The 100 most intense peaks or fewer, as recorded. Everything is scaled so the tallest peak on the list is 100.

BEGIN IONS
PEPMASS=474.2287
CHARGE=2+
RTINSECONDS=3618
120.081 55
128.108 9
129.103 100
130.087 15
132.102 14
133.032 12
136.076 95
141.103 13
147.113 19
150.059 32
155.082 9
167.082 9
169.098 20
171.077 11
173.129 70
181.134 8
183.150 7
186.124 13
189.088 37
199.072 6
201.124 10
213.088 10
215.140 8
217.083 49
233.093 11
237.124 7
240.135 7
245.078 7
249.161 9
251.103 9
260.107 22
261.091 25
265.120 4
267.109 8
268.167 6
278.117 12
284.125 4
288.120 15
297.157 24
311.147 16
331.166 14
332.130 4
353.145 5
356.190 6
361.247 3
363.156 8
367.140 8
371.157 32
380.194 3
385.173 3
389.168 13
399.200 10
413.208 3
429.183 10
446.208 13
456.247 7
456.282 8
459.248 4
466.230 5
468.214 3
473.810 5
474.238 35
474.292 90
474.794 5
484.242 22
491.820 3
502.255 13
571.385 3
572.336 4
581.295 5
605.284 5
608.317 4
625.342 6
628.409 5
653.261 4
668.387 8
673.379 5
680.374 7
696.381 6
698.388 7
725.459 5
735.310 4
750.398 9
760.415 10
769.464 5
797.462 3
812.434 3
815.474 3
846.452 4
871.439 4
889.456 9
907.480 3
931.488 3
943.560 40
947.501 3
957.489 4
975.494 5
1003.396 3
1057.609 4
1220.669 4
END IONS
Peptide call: SEATLPAQM [almost certain]
Modifications: none; Formula: C39H66N10O15S; Share of listed intensity explained: 25%; Bonds covered: 6 of 8; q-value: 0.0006; Protein's organism: Homo sapiens; Measured neutral mass: 946.443 Da
Annotated peaks: y(1) 150.06; y(2) 278.12; y(4) 446.21; b(2) 217.08; b(3) 288.12; b(4) 389.17; b(5) 502.26; y(2)-H2O 260.11; y(2)-NH3 261.09; y(3)-NH3 332.13; y(4)-NH3 429.18; b(2)-H2O 199.07; b(4)-H2O 371.16; b(5)-H2O 484.24; b(6)-H2O 581.30; a(2) 189.09; internal-PAQ 297.16
Probably mixed in: KYLEESTIRHF/3 at m/z 474.92, with y(3) 459.25; y(4) 572.34; y(5) 673.38; y(6) 760.42; y(7) 889.46

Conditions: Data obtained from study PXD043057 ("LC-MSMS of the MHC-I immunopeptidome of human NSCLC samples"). The sample analysed here came from Homo sapiens. Recorded for this sample: material: lung tumor tissue; clinical group: non-small cell lung carcinoma; extract: MHC class I immunoprecipitation (W6/32), eluted peptides. The spectra come from peptides that were not subjected to protease digestion. For these measurements the instrument was orbitrap.